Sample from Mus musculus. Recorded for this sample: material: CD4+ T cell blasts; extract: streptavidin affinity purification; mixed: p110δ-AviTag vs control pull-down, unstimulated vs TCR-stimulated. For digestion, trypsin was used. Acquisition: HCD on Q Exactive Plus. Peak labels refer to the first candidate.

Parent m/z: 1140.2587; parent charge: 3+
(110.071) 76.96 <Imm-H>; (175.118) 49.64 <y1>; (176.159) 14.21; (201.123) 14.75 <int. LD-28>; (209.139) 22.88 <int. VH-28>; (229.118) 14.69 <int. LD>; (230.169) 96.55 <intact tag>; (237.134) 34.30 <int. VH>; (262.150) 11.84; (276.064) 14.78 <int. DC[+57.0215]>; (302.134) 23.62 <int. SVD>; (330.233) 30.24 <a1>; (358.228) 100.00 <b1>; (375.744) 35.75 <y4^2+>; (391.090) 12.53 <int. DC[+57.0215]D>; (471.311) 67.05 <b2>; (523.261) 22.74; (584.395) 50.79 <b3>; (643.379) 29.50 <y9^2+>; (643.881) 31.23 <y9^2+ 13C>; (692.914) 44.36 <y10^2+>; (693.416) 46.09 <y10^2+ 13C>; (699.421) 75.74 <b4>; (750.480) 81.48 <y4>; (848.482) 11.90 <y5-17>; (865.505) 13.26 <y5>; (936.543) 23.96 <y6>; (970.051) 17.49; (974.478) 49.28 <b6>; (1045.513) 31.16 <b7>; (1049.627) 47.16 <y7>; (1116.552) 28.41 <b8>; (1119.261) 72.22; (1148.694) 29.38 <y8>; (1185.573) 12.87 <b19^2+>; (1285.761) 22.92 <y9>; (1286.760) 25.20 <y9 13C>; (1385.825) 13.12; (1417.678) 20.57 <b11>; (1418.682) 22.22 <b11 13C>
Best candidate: [+229.1629]-QLLDC[+57.0215]DAASVDLEM[+15.9949]IDVHVLADAFK[+229.1629]R
Estimated probability: 0.99
Runners-up: n/a
Mods: a TMT 6/10/11-plex tag on the N-terminus, carbamidomethylation on C5, oxidation on M14 and a TMT 6/10/11-plex tag on K25; Monoisotopic mass: 3417.7678 Da; Backbone bonds with an ion: 16 of 25; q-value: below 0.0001; Source protein: Phosphatidylinositol 3-kinase regulatory subunit alpha (Pik3r1, P26450); Position in protein: 163-188; Observed mass: 3417.754 Da